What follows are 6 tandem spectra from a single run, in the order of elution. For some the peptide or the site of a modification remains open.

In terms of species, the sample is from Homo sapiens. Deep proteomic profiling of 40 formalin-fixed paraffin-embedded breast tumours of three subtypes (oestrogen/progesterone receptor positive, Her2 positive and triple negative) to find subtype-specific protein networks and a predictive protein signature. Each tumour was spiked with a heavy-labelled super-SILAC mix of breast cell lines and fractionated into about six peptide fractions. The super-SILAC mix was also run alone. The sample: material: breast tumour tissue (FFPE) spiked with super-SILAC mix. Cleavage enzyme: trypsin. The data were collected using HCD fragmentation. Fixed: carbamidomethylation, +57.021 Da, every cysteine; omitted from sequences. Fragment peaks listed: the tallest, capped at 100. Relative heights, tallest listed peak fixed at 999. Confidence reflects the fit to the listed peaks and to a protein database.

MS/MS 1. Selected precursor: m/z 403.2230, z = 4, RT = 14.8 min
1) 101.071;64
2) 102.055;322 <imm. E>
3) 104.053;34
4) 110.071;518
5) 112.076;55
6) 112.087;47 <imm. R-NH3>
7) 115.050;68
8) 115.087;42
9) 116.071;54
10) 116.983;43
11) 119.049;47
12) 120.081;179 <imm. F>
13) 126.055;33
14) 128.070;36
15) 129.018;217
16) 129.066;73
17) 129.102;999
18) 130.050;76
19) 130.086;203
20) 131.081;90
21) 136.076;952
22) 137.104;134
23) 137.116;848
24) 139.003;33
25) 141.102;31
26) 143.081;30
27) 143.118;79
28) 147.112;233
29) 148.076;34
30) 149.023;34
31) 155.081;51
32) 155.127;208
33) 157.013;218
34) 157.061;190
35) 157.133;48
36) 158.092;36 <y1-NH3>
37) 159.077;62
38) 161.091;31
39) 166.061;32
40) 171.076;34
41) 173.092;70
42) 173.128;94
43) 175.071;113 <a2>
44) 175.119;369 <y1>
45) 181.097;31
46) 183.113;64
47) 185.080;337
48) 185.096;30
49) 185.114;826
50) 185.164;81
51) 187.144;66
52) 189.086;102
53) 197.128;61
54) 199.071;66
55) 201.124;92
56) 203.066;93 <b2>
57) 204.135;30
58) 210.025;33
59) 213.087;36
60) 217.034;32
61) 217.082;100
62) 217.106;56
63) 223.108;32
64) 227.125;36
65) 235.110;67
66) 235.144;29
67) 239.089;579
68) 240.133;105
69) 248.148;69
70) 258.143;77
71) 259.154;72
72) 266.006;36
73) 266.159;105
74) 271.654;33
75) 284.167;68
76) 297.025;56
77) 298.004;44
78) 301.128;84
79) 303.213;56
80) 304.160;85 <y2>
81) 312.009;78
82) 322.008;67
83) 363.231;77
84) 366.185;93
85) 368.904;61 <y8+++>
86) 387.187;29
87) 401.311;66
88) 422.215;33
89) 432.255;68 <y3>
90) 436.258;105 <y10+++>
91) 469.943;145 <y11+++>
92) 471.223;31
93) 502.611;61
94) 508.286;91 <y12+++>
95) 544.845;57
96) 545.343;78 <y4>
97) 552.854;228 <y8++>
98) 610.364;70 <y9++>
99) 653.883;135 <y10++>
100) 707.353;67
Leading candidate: SDTSDKRKFLKER
Certainty: fairly high, 90%
Protein match: Interferon-induced GTP-binding protein Mx1 (MX1, P20591) | Neutral mass: 1608.863 Da

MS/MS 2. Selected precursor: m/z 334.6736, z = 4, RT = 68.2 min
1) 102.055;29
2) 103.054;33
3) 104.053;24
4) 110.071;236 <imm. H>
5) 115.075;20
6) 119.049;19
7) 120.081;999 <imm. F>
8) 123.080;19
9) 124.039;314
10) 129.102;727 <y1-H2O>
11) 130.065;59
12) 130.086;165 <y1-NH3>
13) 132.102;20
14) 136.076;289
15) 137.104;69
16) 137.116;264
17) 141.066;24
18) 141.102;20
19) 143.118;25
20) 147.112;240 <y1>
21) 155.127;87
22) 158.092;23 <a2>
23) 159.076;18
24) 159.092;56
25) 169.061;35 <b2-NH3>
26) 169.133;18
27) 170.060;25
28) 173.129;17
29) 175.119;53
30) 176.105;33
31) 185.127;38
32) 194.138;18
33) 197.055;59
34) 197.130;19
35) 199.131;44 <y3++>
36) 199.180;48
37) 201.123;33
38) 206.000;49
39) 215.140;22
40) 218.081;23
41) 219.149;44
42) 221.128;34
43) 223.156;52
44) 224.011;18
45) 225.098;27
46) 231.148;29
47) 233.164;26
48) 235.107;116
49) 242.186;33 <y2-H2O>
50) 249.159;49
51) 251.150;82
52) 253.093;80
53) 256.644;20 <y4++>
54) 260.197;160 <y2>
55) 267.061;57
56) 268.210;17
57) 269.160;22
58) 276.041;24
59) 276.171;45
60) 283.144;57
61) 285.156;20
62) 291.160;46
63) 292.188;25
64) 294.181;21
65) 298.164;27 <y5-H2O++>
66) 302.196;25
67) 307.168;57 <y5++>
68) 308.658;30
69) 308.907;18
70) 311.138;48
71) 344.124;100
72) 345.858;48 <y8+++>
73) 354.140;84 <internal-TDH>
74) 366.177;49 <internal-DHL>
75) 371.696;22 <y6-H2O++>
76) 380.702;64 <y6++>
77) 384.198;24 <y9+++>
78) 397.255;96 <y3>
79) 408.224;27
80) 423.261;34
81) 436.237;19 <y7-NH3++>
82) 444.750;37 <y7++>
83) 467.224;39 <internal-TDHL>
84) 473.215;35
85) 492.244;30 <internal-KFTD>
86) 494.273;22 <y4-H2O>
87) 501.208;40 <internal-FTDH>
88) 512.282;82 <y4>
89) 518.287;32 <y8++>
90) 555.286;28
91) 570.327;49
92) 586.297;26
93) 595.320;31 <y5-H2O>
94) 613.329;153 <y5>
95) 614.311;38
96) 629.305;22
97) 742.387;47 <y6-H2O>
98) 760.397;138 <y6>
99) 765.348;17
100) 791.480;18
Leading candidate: NAN[Deamidated]FKFTDHLK
Certainty: low, 55%
Other possibilities: N[Deamidated]ANFKFTDHLK, low, 40%
The site of the modification is ambiguous.
Protein match: Haptoglobin (HP, P00738) | Neutral mass: 1334.665 Da

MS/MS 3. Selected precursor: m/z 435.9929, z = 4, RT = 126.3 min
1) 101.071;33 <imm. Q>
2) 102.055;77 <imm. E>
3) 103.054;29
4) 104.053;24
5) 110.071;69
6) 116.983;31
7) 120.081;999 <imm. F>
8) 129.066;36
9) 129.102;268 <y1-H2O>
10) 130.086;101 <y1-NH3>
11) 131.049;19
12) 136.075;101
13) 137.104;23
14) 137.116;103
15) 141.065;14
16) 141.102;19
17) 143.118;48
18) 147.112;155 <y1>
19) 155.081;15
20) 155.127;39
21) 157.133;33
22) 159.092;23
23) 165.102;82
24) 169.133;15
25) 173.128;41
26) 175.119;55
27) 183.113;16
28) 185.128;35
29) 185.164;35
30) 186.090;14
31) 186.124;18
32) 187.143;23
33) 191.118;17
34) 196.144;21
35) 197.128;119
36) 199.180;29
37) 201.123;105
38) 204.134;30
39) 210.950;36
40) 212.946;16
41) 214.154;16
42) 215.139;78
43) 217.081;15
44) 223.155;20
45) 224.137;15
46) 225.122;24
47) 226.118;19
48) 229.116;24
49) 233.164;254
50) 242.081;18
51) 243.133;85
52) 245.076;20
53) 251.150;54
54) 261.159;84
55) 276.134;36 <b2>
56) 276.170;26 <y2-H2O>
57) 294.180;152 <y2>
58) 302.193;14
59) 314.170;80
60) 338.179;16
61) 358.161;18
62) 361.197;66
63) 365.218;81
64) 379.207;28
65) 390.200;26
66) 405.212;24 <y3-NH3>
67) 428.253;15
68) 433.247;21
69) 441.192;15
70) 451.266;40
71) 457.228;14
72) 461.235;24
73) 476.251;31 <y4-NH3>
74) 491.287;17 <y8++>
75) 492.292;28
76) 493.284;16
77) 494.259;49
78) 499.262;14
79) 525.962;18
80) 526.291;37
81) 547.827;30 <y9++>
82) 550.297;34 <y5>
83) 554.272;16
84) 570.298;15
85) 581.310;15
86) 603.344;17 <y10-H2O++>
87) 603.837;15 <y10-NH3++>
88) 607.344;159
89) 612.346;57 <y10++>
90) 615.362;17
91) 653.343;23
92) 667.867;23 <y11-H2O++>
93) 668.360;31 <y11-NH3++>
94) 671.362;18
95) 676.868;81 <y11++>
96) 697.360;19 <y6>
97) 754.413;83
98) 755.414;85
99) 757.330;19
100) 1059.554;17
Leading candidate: FQLEELRKFGAQFK
Certainty: high, 99%
Protein match: Ataxin-2-like protein (ATXN2L, Q8WWM7) | Neutral mass: 1739.942 Da

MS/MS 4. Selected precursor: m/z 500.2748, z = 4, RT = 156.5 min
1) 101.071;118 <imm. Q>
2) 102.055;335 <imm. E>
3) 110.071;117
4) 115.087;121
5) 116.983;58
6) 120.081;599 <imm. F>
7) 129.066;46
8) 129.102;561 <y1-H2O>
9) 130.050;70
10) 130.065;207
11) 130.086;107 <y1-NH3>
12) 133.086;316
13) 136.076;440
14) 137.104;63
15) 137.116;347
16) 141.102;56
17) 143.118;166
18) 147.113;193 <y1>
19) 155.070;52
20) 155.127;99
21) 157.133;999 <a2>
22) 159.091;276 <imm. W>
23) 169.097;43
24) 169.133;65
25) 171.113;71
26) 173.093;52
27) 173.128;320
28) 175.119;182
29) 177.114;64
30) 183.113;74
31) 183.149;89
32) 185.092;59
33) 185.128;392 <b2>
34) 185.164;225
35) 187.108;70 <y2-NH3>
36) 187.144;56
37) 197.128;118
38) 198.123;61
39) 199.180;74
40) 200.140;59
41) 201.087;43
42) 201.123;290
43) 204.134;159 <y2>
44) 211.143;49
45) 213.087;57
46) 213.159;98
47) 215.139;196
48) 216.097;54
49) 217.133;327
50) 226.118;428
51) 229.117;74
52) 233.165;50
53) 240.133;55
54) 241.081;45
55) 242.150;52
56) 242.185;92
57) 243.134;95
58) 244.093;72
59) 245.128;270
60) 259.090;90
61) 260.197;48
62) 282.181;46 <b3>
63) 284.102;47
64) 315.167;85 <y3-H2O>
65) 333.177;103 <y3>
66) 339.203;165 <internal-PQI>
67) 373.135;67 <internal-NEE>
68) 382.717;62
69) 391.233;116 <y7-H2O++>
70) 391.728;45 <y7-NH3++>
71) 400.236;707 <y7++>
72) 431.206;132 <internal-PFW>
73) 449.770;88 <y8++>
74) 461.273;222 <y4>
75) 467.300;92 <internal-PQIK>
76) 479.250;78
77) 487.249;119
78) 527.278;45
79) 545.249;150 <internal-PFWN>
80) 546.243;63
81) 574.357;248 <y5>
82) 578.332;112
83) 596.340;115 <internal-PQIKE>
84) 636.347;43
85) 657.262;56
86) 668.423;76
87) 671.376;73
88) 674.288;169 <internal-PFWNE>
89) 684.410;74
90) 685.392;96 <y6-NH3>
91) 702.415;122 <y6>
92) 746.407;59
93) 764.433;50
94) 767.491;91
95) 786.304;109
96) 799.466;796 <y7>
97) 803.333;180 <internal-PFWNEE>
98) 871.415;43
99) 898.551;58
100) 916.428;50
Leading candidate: ALPFWNEEIVPQIKEGK
Certainty: high, 99%
Neutral mass: 1997.070 Da

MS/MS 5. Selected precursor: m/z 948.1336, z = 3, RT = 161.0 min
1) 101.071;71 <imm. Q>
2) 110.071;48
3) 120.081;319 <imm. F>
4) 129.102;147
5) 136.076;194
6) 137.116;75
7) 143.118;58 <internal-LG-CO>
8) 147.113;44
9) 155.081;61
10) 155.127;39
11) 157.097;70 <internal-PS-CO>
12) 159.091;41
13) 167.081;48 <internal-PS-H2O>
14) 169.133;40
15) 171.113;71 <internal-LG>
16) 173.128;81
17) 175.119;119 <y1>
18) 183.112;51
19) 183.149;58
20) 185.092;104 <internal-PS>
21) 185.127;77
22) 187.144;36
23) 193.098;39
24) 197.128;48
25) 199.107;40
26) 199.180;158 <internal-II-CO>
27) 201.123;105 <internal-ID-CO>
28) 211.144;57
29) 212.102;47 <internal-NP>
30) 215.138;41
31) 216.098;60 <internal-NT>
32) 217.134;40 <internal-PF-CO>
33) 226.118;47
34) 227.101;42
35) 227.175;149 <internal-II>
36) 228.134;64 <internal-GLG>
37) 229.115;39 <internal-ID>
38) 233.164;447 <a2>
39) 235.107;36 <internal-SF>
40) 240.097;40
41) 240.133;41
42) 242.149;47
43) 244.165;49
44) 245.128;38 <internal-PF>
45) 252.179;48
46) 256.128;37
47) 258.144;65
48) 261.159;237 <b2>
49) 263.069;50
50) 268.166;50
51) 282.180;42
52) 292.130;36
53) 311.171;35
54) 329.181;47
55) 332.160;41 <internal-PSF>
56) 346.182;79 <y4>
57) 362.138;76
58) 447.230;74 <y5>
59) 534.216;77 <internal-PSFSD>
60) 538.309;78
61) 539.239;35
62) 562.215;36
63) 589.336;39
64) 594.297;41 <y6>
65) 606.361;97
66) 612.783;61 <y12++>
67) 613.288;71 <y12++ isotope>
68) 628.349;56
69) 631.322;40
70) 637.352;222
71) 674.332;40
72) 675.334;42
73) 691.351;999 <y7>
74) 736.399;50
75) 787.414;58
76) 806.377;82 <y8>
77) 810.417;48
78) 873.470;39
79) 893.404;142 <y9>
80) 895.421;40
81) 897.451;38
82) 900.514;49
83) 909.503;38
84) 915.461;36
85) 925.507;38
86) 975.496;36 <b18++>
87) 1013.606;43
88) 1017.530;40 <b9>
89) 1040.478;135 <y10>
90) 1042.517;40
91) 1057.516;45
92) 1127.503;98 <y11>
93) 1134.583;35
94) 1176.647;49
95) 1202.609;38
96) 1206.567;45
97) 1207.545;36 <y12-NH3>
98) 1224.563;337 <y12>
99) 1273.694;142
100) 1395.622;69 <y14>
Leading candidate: FIIDNTKGQM[Oxidation]LGLGNPSFSDPFTGGGR
Certainty: high, 99%
Protein match: Phospholipase A-2-activating protein (PLAA, Q9Y263) | Neutral mass: 2841.379 Da

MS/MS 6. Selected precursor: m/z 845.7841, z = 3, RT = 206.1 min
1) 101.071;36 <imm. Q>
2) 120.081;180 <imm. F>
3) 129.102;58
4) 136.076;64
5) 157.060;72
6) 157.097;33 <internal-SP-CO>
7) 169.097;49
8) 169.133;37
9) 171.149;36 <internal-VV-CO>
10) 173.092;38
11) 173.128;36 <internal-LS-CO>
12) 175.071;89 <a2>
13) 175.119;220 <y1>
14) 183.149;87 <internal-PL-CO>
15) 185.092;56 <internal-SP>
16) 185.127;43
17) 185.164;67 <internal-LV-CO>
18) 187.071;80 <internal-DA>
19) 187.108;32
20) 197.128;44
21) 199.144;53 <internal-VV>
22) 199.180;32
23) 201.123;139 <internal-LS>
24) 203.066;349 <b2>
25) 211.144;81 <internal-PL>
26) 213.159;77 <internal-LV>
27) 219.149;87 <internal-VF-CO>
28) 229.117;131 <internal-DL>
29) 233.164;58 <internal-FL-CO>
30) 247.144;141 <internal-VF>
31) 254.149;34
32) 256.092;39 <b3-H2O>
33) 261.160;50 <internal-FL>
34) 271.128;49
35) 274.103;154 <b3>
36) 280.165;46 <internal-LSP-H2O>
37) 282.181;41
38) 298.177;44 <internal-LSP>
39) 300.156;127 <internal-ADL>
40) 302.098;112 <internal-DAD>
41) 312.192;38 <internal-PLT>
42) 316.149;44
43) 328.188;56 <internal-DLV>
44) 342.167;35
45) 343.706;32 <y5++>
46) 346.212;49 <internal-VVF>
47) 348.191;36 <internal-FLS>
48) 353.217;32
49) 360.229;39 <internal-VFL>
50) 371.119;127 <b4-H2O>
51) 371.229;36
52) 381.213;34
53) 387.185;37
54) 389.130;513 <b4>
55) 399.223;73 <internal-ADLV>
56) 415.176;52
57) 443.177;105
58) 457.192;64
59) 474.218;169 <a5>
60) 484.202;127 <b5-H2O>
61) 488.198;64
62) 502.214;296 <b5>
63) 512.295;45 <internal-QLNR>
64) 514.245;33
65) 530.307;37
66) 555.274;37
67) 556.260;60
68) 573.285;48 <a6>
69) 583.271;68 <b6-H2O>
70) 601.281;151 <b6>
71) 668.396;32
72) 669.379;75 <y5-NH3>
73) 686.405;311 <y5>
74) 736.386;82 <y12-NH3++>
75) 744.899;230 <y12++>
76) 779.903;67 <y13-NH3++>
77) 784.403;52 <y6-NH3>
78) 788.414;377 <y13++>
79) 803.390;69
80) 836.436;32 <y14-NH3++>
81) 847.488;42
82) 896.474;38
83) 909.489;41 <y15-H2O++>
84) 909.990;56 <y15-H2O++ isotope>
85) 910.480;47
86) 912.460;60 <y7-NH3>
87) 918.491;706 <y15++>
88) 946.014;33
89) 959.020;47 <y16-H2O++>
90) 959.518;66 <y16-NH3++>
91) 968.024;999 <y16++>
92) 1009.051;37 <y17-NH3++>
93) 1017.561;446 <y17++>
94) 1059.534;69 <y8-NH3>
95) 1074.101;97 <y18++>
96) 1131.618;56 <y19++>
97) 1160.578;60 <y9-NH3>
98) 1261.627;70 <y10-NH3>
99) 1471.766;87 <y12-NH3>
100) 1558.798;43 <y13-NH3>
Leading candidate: SDADLVVFLSPLTTFQDQLNRR
Certainty: fairly high, 90%
Protein match: 2'-5'-oligoadenylate synthase 1 (OAS1, P00973) | Neutral mass: 2534.330 Da